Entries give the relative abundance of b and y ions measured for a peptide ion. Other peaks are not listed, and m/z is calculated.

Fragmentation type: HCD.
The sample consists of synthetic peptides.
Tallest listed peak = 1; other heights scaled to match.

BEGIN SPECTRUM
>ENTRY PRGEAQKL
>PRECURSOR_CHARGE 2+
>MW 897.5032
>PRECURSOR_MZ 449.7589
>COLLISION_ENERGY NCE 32
Mass	int	label
132.10	0.040	y1+
254.16	0.080	b2+
256.13	0.050	b5++
260.20	0.230	y2+
320.16	0.050	b6++
384.21	0.070	b7++
440.23	0.260	b4+
511.26	0.410	b5+
639.32	1.000	b6+
767.42	0.090	b7+
END SPECTRUM

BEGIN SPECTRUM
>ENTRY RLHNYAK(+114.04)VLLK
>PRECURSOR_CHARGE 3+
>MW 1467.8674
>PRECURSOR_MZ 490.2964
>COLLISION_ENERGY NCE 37
Mass	int	label
147.11	0.590	y1+
204.13	0.290	b3++
260.20	0.440	y2+
261.15	1.000	b4++
270.19	0.250	b2+
342.68	0.260	b5++
373.28	0.260	y3+
378.20	0.100	b6++
407.25	1.000	b3+
472.35	0.210	y4+
499.27	0.190	b7++
521.29	0.690	b4+
548.80	0.110	b8++
684.36	0.140	b5+
714.49	0.210	y5+
755.39	0.460	b6+
785.52	0.260	y6+
948.59	0.070	y7+
997.53	0.080	b7+
1096.60	0.030	b8+
1209.69	0.010	b9+
END SPECTRUM

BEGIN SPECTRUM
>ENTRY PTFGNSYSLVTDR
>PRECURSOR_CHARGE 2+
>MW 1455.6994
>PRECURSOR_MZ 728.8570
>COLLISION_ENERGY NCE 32
Mass	int	label
175.12	0.820	y1+
199.11	0.610	b2+
290.15	0.040	y2+
346.18	0.060	b3+
391.19	0.260	y3+
403.20	0.060	b4+
490.26	0.210	y4+
603.35	0.190	y5+
629.81	0.040	y11++
680.33	0.040	y12++
690.38	0.530	y6+
853.44	0.470	y7+
940.47	0.540	y8+
1054.52	0.390	y9+
1111.54	0.930	y10+
1258.61	1.000	y11+
1359.65	0.410	y12+
END SPECTRUM

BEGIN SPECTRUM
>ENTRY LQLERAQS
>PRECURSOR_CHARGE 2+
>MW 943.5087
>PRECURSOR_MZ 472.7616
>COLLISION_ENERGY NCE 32
Mass	int	label
106.05	0.020	y1+
242.15	0.240	b2+
355.23	0.010	b3+
461.25	0.050	y4+
590.29	0.200	y5+
640.38	0.010	b5+
703.37	1.000	y6+
711.41	0.020	b6+
831.43	0.160	y7+
839.47	0.010	b7+
END SPECTRUM

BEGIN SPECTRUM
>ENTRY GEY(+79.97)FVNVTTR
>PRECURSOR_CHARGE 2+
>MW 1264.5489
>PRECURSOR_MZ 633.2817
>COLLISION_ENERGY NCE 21
Mass	int	label
175.12	0.100	y1+
187.07	0.240	b2+
276.17	0.150	y2+
377.21	0.870	y3+
430.10	0.490	b3+
476.28	0.280	y4+
540.25	0.150	y8++
577.17	0.310	b4+
590.33	1.000	y5+
604.77	0.080	y9++
676.24	0.490	b5+
689.39	0.400	y6+
790.28	0.130	b6+
836.46	0.450	y7+
889.35	0.500	b7+
990.40	0.060	b8+
1079.49	0.390	y8+
END SPECTRUM